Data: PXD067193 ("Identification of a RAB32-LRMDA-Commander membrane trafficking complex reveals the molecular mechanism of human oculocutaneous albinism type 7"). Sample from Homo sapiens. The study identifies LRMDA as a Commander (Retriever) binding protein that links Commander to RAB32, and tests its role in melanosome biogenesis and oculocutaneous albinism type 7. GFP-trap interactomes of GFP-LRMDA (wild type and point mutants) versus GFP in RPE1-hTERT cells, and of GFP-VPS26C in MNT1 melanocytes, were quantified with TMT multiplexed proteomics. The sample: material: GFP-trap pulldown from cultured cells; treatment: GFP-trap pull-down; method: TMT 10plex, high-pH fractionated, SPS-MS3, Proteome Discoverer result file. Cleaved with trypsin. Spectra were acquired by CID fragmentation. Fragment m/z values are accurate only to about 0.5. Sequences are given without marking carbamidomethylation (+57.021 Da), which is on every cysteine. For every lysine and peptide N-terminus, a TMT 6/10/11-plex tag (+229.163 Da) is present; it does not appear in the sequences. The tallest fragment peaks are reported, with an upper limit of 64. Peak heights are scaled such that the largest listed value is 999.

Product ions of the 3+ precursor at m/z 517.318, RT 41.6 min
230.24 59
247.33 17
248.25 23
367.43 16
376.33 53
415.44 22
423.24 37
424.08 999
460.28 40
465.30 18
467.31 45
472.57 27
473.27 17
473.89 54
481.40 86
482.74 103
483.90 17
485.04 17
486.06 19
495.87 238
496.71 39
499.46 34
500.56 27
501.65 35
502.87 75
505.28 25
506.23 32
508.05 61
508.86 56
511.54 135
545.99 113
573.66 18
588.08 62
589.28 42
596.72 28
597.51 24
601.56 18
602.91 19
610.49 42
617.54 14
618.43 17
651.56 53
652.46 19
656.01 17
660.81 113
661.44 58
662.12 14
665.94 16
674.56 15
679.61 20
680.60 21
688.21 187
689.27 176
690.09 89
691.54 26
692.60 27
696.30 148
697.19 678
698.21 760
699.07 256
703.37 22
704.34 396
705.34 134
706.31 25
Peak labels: 376.33 y1 | 424.08 y3^2 | 460.28 b2 | 481.40 y4^2 | 511.54 precursor-H2O^3 | 545.99 y5^2 | 610.49 y6^2 | 704.34 b4 | 705.34 b4+i
Call: TEEDLKK [firm]
Modified residues: only the fixed ones; Chemical formula: C60[13C]12H123N12[15N]3O21; Calculated monoisotopic mass: 1548.9332 Da; Order not shown by the fragments: L5-K6